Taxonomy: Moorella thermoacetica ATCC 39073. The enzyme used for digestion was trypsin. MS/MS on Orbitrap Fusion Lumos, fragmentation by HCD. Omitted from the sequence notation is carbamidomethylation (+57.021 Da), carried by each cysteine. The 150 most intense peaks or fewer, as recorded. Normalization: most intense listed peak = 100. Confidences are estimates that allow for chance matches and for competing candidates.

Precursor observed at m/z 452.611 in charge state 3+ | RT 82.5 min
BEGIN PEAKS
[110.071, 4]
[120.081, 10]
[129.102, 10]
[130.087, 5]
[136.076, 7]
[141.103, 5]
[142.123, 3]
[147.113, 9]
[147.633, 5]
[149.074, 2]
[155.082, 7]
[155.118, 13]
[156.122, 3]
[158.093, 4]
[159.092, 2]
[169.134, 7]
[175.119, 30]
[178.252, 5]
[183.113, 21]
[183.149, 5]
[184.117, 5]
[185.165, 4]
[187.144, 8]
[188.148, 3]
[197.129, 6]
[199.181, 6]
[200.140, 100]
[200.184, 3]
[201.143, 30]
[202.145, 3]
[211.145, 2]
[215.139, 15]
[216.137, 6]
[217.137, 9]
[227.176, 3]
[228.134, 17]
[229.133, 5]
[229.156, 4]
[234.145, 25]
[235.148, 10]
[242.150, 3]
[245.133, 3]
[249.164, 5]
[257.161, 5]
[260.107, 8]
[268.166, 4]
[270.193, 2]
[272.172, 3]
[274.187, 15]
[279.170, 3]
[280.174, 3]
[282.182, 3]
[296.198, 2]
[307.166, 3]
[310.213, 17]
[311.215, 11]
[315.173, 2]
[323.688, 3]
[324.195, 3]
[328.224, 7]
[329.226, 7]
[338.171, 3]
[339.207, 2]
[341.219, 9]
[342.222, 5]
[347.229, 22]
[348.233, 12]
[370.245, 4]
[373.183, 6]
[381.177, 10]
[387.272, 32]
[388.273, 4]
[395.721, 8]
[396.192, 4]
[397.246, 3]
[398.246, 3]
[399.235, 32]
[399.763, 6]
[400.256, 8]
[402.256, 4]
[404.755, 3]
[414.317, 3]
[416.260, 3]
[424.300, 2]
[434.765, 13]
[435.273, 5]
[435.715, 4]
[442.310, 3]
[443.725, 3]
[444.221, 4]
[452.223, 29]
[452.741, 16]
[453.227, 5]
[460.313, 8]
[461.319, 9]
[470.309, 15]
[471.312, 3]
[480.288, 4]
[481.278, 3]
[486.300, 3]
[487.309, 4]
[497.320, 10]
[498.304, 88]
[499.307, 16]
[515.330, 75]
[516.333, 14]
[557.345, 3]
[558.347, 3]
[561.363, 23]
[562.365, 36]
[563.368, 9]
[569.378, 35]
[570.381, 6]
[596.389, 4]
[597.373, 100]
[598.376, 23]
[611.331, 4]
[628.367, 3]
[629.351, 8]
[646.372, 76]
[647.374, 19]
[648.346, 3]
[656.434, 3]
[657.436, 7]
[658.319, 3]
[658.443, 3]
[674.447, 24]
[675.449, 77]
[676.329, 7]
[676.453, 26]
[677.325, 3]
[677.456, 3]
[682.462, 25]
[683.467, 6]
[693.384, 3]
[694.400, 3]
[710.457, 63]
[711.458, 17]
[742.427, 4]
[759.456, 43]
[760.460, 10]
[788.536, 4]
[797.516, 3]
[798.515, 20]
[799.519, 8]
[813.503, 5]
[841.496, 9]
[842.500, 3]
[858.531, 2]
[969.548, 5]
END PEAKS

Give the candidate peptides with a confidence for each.
RLEVVLMQLVR
Estimated probability: 0.99

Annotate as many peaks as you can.
y1 = 175.119 | y2 = 274.187 | y3 = 387.272 | y4 = 515.330 | y5 = 646.372 | y5++ = 323.688 | y6 = 759.456 | y7 = 858.531 | b2 = 270.193 | b3 = 399.235 | b4 = 498.304 | b5 = 597.373 | b6 = 710.457 | b7 = 841.496 | b8 = 969.548 | y1-NH3 = 158.093 | y2-NH3 = 257.161 | y3-NH3 = 370.245 | y4-H2O = 497.320 | y5-NH3 = 629.351 | y5-NH3++ = 315.173 | y6-NH3 = 742.427 | b4-NH3 = 481.278 | a4 = 470.309 | a5 = 569.378 | a6 = 682.462 | a7 = 813.503 | internal LM-CO = 217.137 | internal QL = 242.150 | internal LM = 245.133 | internal MQ = 260.107 | y3 isotope = 388.273 | a4 isotope = 471.312 | b4 isotope = 499.307 | y4 isotope = 516.333 | a5 isotope = 570.381 | b5 isotope = 598.376 | y5 isotope = 647.374 | a6 isotope = 683.467 | b6 isotope = 711.458 | y6 isotope = 760.460 | b7 isotope = 842.500
Looks chimeric with: NLLTLLSK, 2+, precursor 451.29. Ions: y1 = 147.113 | b2 = 228.134 | y2 = 234.145 | b3 = 341.219 | y3 = 347.229 | y4 = 460.313 | y5 = 561.363 | y6 = 674.447